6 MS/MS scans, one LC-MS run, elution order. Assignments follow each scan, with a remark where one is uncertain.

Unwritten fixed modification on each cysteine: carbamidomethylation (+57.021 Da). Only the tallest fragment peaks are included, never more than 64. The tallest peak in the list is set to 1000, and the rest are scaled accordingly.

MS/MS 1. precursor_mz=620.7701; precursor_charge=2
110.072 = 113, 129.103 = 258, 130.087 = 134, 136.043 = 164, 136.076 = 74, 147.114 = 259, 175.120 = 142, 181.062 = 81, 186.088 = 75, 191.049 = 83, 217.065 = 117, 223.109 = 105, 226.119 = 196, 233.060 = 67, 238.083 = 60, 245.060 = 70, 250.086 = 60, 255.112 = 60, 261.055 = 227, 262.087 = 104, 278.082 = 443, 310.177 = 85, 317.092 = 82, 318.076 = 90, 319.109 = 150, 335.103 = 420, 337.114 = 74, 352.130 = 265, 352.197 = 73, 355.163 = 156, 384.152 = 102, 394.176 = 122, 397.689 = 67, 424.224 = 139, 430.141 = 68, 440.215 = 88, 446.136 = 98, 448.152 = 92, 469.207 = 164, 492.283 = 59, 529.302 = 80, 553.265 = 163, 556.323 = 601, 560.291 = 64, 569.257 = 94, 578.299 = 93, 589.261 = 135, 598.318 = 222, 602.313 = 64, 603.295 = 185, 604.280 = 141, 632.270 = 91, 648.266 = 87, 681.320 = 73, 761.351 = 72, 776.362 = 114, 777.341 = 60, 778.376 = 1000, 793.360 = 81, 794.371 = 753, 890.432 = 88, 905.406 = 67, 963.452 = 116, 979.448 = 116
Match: M(diox)NGQPQENYK
Confidence: 90%
Backbone bonds with an ion: 8 of 9
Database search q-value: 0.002
Neutral mass: 1239.526 Da
Fragment annotation:
y1 +K: 147.11
y2 +Y: 310.18
y3 +N: 424.22
y4 +E: 553.27
y5 +Q: 681.32
y6 +P: 778.38
y8 +GQ: 963.45
b2 +M(diox)N: 278.08
b3 +G: 335.10
y1-H2O: 129.10
y1-NH3: 130.09
y6-NH3: 761.35
b2-NH3: 261.06
b3-H2O: 317.09
b3-NH3: 318.08
b4-NH3: 446.14
a1: 136.04
a2: 250.09
internal-PQE: 355.16
internal-PQEN: 469.21
internal-PQENY: 632.27
immonium Y: 136.08

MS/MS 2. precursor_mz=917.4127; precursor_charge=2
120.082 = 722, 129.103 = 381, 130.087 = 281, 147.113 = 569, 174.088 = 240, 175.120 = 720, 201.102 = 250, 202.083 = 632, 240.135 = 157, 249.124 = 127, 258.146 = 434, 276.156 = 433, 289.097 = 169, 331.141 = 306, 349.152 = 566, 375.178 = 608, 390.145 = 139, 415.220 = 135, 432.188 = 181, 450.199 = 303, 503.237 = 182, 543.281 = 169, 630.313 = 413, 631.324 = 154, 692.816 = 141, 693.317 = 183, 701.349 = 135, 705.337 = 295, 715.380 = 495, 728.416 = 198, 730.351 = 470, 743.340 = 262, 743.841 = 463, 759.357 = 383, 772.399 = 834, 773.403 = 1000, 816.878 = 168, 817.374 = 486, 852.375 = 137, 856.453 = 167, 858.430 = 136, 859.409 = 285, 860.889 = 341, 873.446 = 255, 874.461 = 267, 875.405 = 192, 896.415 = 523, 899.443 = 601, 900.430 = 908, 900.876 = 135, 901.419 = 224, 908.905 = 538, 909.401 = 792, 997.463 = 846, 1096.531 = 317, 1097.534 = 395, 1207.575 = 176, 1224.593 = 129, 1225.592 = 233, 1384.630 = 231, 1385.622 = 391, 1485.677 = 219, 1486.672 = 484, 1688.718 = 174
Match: NSFTCQVTHEGN(-nh3)TVEK
Confidence: 70%
Neutral mass: 1832.811 Da
Fragment annotation:
y1 +K: 147.11
y2 +E: 276.16
y6: 630.31
y7 +E: 759.36
y8 +H: 896.42
y9 +T: 997.46
y10 +V: 1096.53
y11 +Q: 1224.59
y12 +C: 1384.63
y12^2: 692.82
y13 +T: 1485.68
y13^2: 743.34
y14^2 +F: 816.88
b2 +NS: 202.08
b3 +F: 349.15
b4 +T: 450.20
y1-H2O: 129.10
y1-NH3: 130.09
y2-H2O: 258.15
y11-NH3: 1207.58
b3-H2O: 331.14
b4-H2O: 432.19
a2: 174.09
parent-NH3^2: 908.91
internal-TCQ: 390.15
immonium F: 120.08
y12^2+i: 693.32
y13^2+i: 743.84
parent-NH3^2+i: 909.40
y10+i: 1097.53

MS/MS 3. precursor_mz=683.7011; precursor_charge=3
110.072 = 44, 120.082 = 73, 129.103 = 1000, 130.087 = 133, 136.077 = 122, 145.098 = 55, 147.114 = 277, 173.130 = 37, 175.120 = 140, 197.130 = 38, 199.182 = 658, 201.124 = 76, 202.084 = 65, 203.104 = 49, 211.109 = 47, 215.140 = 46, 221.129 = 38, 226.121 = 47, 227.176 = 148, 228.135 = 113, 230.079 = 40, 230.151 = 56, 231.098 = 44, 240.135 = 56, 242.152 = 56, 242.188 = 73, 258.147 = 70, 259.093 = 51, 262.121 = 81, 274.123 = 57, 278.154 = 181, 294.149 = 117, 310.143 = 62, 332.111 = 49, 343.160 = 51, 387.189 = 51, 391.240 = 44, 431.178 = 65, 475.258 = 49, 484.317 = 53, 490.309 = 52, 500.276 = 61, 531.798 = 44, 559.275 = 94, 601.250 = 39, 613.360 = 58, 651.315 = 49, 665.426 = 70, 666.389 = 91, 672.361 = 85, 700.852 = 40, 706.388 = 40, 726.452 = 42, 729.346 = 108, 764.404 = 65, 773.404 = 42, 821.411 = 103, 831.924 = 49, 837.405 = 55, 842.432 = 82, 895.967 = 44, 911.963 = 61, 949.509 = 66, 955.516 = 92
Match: unassigned
Neutral mass: 2048.081 Da

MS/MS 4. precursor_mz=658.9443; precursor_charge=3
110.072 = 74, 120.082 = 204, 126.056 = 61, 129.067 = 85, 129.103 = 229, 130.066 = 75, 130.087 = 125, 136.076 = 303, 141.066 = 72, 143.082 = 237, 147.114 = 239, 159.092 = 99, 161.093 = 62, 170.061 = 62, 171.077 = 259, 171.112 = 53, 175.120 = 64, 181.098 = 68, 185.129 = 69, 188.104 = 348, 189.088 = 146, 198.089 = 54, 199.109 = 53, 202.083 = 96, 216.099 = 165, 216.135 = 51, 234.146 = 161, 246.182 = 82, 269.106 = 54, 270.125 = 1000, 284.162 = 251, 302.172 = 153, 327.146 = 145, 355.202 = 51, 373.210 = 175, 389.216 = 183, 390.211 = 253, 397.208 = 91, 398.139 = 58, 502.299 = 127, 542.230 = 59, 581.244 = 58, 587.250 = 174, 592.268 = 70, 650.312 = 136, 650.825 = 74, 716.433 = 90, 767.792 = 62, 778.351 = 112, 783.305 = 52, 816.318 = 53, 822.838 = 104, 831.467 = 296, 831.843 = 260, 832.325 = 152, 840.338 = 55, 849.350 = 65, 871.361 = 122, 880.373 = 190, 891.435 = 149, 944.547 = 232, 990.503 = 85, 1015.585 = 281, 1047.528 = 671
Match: NTPPTMDTDGSYFLYSK plus a calcium ion in place of two protons (+37.947 Da), site not determined
Confidence: 40%
Neutral mass: 1973.811 Da
Fragment annotation:
y1 +K: 147.11
y2 +S: 234.15
y3 +Y: 397.21
y3^2: 199.11
y14^2: 831.84
y15^2 +P: 880.37
y15^3: 587.25
b2 +NT: 216.10
y1-H2O: 129.10
y1-NH3: 130.09
y2-H2O: 216.14
y14-H2O^2: 822.84
y15-H2O^2: 871.36
b2-H2O: 198.09
a2: 188.10
internal-PPTMD: 542.23
immonium F: 120.08
immonium Y: 136.08

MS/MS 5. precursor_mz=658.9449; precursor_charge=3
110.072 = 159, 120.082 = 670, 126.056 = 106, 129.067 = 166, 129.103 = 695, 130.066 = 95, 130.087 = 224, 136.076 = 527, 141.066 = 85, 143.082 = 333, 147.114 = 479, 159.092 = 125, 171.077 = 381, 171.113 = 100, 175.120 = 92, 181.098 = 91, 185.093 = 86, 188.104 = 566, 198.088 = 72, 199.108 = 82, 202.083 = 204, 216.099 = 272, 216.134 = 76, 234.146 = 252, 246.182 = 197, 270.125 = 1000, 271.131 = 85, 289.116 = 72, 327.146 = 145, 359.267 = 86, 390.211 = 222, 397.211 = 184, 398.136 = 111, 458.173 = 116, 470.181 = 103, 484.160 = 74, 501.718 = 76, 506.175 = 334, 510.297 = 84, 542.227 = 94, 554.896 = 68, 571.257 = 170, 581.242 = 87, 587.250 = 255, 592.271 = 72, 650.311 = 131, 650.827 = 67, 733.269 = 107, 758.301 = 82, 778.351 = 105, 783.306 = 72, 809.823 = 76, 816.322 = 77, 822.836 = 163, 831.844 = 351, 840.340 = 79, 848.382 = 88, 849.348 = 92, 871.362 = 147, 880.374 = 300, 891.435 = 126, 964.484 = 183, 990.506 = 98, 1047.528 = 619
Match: NTPPTMDTDGSYFLYSK + a calcium ion in place of two protons (+37.947 Da) (site open)
Confidence: 90%
Neutral mass: 1973.813 Da
Fragment annotation:
y1 +K: 147.11
y2 +S: 234.15
y3 +Y: 397.21
y3^2: 199.11
y4 +L: 510.30
y8: 964.48
y14^2: 831.84
y14^3: 554.90
y15^2 +P: 880.37
y15^3: 587.25
b2 +NT: 216.10
y1-H2O: 129.10
y1-NH3: 130.09
y2-H2O: 216.13
y14-H2O^2: 822.84
y15-H2O^2: 871.36
b2-H2O: 198.09
a2: 188.10
immonium F: 120.08
immonium Y: 136.08

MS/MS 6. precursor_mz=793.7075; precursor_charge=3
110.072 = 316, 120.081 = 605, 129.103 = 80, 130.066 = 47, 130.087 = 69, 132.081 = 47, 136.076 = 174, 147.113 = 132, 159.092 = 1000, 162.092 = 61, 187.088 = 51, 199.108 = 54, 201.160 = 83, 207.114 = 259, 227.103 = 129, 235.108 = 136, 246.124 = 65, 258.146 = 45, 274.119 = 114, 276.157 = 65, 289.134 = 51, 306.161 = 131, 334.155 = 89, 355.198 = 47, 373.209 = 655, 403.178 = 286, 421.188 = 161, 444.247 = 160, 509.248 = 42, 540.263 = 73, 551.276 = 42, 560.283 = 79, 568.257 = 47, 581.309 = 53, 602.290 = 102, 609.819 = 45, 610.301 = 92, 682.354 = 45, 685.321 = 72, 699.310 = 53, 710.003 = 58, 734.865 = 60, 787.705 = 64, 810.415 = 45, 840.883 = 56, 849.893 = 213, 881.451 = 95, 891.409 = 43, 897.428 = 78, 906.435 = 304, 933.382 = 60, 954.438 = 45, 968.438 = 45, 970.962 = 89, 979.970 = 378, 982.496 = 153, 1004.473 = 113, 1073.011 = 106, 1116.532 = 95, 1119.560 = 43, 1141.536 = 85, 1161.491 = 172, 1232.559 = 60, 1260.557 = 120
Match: FSWFIDDVEVHTAQTHAPEK and a sodium ion in place of a proton (+21.982 Da), position not fixed by the fragments
Confidence: 90%
Neutral mass: 2378.101 Da
Fragment annotation:
y1 +K: 147.11
y2 +E: 276.16
y3 +P: 373.21
y4 +A: 444.25
y5 +H: 581.31
y6 +T: 682.35
y7 +Q: 810.42
y8 +A: 881.45
y9 +T: 982.50
y10 +H: 1119.56
y10^2: 560.28
y11^2 +V: 609.82
y13^2 +VE(na): 734.87
y15^2 +DD: 849.89
y16^2 +I: 906.44
y17^2 +F: 979.97
y18^2 +W: 1073.01
y19^2 +S: 1116.53
b2 +FS: 235.11
b3 +W: 421.19
b4 +F: 568.26
b9: 1161.49
b10 +V: 1260.56
b11^2 +H: 699.31
b16^2: 968.44
y1-H2O: 129.10
y1-NH3: 130.09
y2-H2O: 258.15
y3-H2O: 355.20
y10-H2O^2: 551.28
y16-H2O^2: 897.43
y17-H2O^2: 970.96
b3-H2O: 403.18
a2: 207.11
a4: 540.26
a10: 1232.56
parent-H2O^3: 787.71
internal-PE-CO: 199.11
internal-PE: 227.10
internal-SW-CO: 246.12
internal-SW: 274.12
internal-WF-CO: 306.16
internal-WF: 334.16
immonium H: 110.07
immonium F: 120.08
immonium W: 159.09

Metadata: The sample under study is from Homo sapiens. Peptides were generated by digestion with trypsin. Measured on Q Exactive (HCD).